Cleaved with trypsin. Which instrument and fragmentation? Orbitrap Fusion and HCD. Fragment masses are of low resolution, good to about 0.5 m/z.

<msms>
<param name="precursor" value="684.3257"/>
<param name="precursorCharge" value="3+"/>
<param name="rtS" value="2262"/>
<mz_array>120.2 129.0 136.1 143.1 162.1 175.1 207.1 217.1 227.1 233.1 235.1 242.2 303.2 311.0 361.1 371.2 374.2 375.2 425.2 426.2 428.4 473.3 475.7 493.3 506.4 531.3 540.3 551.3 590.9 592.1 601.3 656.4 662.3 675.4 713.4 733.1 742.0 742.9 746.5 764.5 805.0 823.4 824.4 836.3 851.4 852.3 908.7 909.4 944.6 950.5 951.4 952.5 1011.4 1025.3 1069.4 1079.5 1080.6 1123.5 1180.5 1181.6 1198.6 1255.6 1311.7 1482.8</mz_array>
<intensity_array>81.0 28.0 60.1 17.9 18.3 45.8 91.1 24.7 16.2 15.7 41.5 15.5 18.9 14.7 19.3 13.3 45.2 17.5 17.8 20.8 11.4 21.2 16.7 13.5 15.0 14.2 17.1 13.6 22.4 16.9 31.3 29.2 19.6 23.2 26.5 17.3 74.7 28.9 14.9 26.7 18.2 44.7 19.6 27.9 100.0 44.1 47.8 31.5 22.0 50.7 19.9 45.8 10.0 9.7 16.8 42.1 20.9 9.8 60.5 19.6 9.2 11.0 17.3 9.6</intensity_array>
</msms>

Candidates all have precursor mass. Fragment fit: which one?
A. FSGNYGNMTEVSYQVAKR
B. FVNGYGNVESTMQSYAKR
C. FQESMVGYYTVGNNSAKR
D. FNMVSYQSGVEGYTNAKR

A
Matching b and y ions: 23 for A, 6 for B, 7 for C and 7 for D.

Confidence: 0.99
Assignments: 175.1 [y1]; 303.2 [y2]; 374.2 [y3]; 473.3 [y4]; 601.3 [y5]; 764.5 [y6]; 851.4 [y7]; 426.2 [y7^2+]; 950.5 [y8]; 1079.5 [y9]; 540.3 [y9^2+]; 1180.5 [y10]; 590.9 [y10^2+]; 1311.7 [y11]; 656.4 [y11^2+]; 713.4 [y12^2+]; 1482.8 [y13]; 742.0 [y13^2+]; 823.4 [y14^2+]; 908.7 [y16^2+]; 952.5 [y17^2+]; 235.1 [b2]; 551.3 [b10^2+]; 531.3 [y9-H2O^2+]; 217.1 [b2-H2O]; 207.1 [a2]; 120.2 [imm F]; 136.1 [imm Y]; 852.3 [y7 isotope]; 951.4 [y8 isotope]; 1080.6 [y9 isotope]; 1181.6 [y10 isotope]